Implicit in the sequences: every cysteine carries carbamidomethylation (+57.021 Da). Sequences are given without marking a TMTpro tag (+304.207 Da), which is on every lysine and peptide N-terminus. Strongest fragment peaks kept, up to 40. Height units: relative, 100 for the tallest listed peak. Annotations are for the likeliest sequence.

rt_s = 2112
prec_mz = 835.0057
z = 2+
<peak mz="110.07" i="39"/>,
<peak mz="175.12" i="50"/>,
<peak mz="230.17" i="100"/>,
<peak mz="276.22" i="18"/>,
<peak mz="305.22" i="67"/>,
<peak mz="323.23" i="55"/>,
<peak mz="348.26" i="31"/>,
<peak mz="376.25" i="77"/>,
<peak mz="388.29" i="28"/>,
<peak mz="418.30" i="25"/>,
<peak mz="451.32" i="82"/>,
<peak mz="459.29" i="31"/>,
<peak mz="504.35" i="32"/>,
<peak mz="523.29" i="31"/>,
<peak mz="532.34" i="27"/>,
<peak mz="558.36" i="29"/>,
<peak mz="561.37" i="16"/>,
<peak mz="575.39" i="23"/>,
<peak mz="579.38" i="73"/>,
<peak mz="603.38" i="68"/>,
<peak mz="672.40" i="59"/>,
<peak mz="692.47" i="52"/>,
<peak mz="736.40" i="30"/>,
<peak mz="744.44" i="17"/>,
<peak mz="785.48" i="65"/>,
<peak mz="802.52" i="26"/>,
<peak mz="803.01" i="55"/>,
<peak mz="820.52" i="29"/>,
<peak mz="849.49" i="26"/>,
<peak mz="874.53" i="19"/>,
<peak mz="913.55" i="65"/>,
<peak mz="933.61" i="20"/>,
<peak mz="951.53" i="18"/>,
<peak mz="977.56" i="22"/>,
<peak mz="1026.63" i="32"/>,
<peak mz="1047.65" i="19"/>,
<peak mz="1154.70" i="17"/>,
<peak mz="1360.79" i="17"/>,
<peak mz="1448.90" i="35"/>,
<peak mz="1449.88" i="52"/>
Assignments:
y1 +K	451.32
y2 +Q	579.38
y3 +I	692.47
y4 +Q	820.52
y5 +L	933.61
y6 +N	1047.65
b1 +A	376.25
b2 +M[Oxidation]	523.29
b4 +VN	736.40
b5 +L	849.49
b6 +Q	977.56
y2-18	561.37
y4-18	802.52
b2-64	459.29
b3-64	558.36
b6-64	913.55
b7-64	1026.63
b8-64	1154.70
a1	348.26
parent-64^2	803.01
whole tag	305.22
Possible sequences:
  AM[Oxidation]VNLQIQK (99%)
Modified residues: oxidation on M2
Molecular formula: C61[13C]14H131N15[15N]4O20S
Calculated monoisotopic mass: 1667.9890 Da
Matched intensity: 53%
Bonds covered: 8 of 8
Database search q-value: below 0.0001
Protein: CDGSH iron-sulfur domain-containing protein 1 (Cisd1, Q91WS0)

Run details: Derived from Mus musculus. Conditions of this sample: material: medial prefrontal cortex. Digestion protease: trypsin. Spectrometer: Orbitrap Fusion Lumos.